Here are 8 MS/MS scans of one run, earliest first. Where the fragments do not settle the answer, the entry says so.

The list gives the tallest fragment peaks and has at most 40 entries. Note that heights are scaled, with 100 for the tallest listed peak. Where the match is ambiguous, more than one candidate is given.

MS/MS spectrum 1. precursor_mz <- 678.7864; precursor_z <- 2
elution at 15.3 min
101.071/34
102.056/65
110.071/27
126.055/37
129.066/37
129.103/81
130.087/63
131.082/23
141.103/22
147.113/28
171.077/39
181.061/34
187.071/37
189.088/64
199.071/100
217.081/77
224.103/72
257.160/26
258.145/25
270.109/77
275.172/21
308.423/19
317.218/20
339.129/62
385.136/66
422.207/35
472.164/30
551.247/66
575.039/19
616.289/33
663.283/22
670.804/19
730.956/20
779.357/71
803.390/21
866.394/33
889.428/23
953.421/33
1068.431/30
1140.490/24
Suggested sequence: ESADSSVEEM(ox)QK at M+1
Certainty: 99%
Intensity explained: 67%; Bond coverage: 8 of 11; Observed mass: 1355.558 Da (M+1 peak)
Peak assignments:
* 101.071 = immonium Q
* 102.056 = a1
* 129.103 = y1-H2O
* 130.087 = y1-NH3
* 147.113 = y1
* 187.071 = AD internal
* 189.088 = a2
* 199.071 = b2-H2O
* 217.081 = b2
* 257.160 = y2-H2O
* 258.145 = y2-NH3
* 270.109 = b3-H2O
* 275.172 = y2
* 385.136 = b4-H2O
* 422.207 = y3
* 472.164 = b5-H2O
* 551.247 = y4
* 616.289 = y5-CH4SO
* 779.357 = y6
* 866.394 = y7
* 889.428 = y8-CH4SO
* 953.421 = y8

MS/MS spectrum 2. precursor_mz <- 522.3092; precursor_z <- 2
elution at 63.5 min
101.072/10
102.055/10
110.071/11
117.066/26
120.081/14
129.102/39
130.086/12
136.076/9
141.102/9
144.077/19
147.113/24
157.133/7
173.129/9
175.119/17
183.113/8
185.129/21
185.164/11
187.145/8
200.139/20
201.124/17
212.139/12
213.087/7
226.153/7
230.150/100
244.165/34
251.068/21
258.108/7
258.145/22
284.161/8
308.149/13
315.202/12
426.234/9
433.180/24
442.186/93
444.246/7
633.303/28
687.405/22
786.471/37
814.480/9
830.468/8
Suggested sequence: (cam)-SIVSLTAAPK
Certainty: 70%
Observed mass: 1042.604 Da
Peak assignments:
* 117.066 = a1
* 129.102 = y1-H2O
* 130.086 = y1-NH3
* 147.113 = y1
* 226.153 = y2-H2O
* 230.150 = a2
* 244.165 = y2
* 258.145 = b2
* 315.202 = y3
* 426.234 = b4-H2O
* 444.246 = b4
* 687.405 = y7
* 786.471 = y8

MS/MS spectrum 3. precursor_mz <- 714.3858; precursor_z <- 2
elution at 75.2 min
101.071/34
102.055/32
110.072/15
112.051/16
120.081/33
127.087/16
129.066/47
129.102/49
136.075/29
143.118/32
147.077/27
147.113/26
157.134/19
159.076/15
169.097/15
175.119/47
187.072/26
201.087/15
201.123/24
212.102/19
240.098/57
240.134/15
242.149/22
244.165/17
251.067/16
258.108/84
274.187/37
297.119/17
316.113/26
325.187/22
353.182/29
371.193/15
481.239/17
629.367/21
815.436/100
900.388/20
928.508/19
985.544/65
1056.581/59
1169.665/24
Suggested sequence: EQIAGIGENIQVR at M+1
Certainty: 99%
Intensity explained: 60%; Bond coverage: 7 of 12; Observed mass: 1426.757 Da (M+1 peak)
Peak assignments:
* 101.071 = immonium Q
* 102.055 = a1
* 129.066 = AG internal
* 159.076 = GE-CO internal
* 175.119 = y1
* 187.072 = GE internal
* 240.098 = b2-H2O
* 242.149 = QI internal
* 258.108 = b2
* 274.187 = y2
* 353.182 = b3-H2O
* 371.193 = b3
* 481.239 = b5-H2O
* 629.367 = y5
* 815.436 = y7
* 985.544 = y9
* 1056.581 = y10
* 1169.665 = y11

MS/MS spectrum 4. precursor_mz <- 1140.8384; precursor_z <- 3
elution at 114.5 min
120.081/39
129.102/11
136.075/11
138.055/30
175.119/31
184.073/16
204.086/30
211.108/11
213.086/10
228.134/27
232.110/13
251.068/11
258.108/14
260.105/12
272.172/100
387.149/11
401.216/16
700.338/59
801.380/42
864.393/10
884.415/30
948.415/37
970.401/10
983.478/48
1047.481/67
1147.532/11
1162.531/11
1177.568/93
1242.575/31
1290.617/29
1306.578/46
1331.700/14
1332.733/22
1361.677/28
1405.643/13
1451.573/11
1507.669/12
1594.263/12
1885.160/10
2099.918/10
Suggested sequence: VQEELAN(deam)TEFEGFSSDETVC(cam)VVM(ox)TGNQEPR at M+1
Certainty: 55%
Other candidates: VQEELANTEFEGFSSDETVC(cam)VVM(ox)TGNQEPR at M+2 [35%]
Observed mass: 3419.493 Da (M+1 peak)
Peak assignments for the first candidate:
* 120.081 = immonium F
* 175.119 = y1
* 211.108 = b2-NH3
* 228.134 = b2
* 232.110 = VC(cam)-CO internal
* 258.108 = QE internal
* 260.105 = VC(cam) internal
* 272.172 = y2
* 387.149 = QEE internal
* 401.216 = y3
* 700.338 = y6
* 801.380 = y7
* 884.415 = y8-CH4SO
* 948.415 = y8
* 1047.481 = y9
* 1162.531 = b10
* 1306.578 = y11
* 1405.643 = y12

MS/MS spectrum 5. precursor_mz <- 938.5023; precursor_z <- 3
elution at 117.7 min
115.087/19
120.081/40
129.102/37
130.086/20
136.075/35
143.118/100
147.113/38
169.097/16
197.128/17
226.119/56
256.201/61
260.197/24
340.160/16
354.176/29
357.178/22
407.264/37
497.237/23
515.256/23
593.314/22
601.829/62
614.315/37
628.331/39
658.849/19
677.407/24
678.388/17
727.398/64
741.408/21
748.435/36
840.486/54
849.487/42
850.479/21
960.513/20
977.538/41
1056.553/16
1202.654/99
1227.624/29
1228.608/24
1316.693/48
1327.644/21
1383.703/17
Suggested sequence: VPSATSAIITNDGVGINPQQTAGNVFLK at M+1
Certainty: 98%
Intensity explained: 69%; Bond coverage: 15 of 27; Observed mass: 2812.485 Da (M+1 peak)
Peak assignments:
* 120.081 = immonium F
* 129.102 = y1-H2O
* 130.086 = y1-NH3
* 147.113 = y1
* 197.128 = b2
* 226.119 = PQ internal
* 260.197 = y2
* 340.160 = NPQ internal
* 354.176 = PQQ internal
* 357.178 = PSAT internal
* 407.264 = y3
* 593.314 = y11-NH3++
* 601.829 = y11++
* 614.315 = b7
* 658.849 = y12++
* 677.407 = y6
* 727.398 = b8
* 748.435 = y7
* 840.486 = b9
* 849.487 = y8
* 960.513 = y9-NH3
* 977.538 = y9
* 1202.654 = y11
* 1227.624 = b13
* 1316.693 = y12
* 1383.703 = b15

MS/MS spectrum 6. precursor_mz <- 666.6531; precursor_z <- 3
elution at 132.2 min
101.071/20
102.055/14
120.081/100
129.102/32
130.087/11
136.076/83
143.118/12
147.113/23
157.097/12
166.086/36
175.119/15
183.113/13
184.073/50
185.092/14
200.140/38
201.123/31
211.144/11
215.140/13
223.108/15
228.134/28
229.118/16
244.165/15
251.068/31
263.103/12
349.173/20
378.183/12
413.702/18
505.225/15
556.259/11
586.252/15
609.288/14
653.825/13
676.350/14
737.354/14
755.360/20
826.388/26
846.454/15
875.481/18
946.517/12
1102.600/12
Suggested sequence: VEDTEDDLYAAVDLVSDK at M+1
Certainty: 70%
Observed mass: 1996.937 Da (M+1 peak)
Peak assignments:
* 102.055 = immonium E
* 129.102 = y1-H2O
* 130.087 = y1-NH3
* 136.076 = immonium Y
* 147.113 = y1
* 166.086 = y3-H2O++
* 201.123 = a2
* 229.118 = b2
* 349.173 = y3
* 676.350 = y6
* 846.454 = y8

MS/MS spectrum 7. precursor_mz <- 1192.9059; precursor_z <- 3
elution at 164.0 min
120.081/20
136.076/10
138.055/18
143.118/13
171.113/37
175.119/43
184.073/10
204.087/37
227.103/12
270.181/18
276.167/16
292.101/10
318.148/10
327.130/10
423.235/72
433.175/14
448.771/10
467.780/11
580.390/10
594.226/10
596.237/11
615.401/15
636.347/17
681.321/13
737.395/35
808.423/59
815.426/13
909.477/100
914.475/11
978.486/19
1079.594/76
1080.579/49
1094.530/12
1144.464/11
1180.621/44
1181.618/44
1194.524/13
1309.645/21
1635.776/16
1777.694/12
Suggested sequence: AVVLDGLM(ox)YVFGGESDVNGPNDETGLTATNVFTR at M+2
Certainty: 75%
Other candidates: AVVLDGLM(ox)YVFGGESDVN(deam)GPNDETGLTATNVFTR at M+1 [15%]
Observed mass: 3575.696 Da (M+2 peak)
Peak assignments for the first candidate:
* 120.081 = immonium F
* 136.076 = immonium Y
* 143.118 = a2
* 171.113 = b2
* 175.119 = y1
* 270.181 = b3
* 276.167 = y2
* 318.148 = GLM(ox) internal
* 327.130 = PND internal
* 423.235 = y3
* 433.175 = DGLM(ox) internal
* 636.347 = y5
* 737.395 = y6
* 808.423 = y7
* 815.426 = b8
* 909.477 = y8
* 978.486 = b9
* 1079.594 = y10
* 1180.621 = y11
* 1181.618 = y11 M+1
* 1635.776 = y15

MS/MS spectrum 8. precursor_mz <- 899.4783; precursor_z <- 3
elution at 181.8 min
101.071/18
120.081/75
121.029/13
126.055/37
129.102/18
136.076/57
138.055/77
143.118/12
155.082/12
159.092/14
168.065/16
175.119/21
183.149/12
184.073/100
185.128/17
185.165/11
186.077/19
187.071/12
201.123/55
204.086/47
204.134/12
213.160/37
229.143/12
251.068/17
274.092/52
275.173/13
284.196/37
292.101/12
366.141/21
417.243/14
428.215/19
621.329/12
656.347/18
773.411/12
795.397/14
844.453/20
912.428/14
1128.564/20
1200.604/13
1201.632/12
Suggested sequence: IVAVTGDEAEAAIALADQLAEQVAAAGK at M+1
Certainty: 90%
Intensity explained: 20%; Bond coverage: 8 of 27; Observed mass: 2695.413 Da (M+1 peak)
Peak assignments:
* 101.071 = immonium Q
* 129.102 = y1-H2O
* 185.165 = a2
* 204.134 = y2
* 213.160 = b2
* 275.173 = y3
* 284.196 = b3
* 417.243 = y5
* 773.411 = y8
* 844.453 = y9
* 1200.604 = y12

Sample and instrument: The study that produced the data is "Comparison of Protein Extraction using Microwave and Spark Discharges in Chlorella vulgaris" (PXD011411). The sample comes from Chlorella vulgaris. The study compares protein extraction from the green alga Chlorella vulgaris by classical microwave treatment and by a self-developed spark discharge (plasma), and looks at protein modifications to judge which method is gentler. Proteins were recovered from the supernatant and the pellet, processed either directly after treatment or after 2 h incubation on ice. Experimental condition: material: whole cells; treatment: spark discharge; extract: pellet; time: directly processed. The digesting enzyme was trypsin. Instrument used: Q Exactive. Fragmentation used: HCD.